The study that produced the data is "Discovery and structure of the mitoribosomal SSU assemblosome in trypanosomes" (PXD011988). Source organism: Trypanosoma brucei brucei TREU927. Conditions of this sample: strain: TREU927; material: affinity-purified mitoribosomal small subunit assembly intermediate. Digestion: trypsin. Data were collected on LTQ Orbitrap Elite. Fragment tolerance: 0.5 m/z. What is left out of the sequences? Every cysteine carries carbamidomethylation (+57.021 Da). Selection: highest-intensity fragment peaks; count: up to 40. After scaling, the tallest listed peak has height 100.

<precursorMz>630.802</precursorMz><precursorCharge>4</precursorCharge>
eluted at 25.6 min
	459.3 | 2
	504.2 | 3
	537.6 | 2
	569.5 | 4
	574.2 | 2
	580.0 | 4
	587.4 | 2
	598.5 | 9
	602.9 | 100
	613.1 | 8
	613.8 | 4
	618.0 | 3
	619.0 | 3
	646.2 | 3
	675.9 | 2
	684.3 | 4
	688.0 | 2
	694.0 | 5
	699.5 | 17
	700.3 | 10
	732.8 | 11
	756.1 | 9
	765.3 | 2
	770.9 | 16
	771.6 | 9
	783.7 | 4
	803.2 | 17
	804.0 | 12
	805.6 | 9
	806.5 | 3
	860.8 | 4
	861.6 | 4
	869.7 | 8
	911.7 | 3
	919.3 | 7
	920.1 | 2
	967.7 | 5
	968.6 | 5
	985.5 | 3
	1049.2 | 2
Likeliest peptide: LPDVCVVQVCDHMQHDQGVKR
Conf.: 99%
Could also be: n/a
Modified residues: only the fixed ones
Chemical formula: C104H170N34O33S3
Monoisotopic mass: 2519.1832 Da
Explained intensity: 36%
From protein: Potassium voltage-gated channel, putative (Tb10.61.0090, Q387P8)
Neutral mass: 2519.179 Da
Order not shown by the fragments: D11-D16, G18-R21
Ions assigned: 459.3 (y4), 587.4 (y5), 675.9 (y11++), 756.1 (y12++), 805.6 (y13++), 869.7 (y14++), 919.3 (y15++), 968.6 (y16++), 699.5 (y17+++), 732.8 (y18+++), 770.9 (y19+++), 803.2 (y20+++), 783.7 (b7), 911.7 (b8), 569.5 (y5-H2O)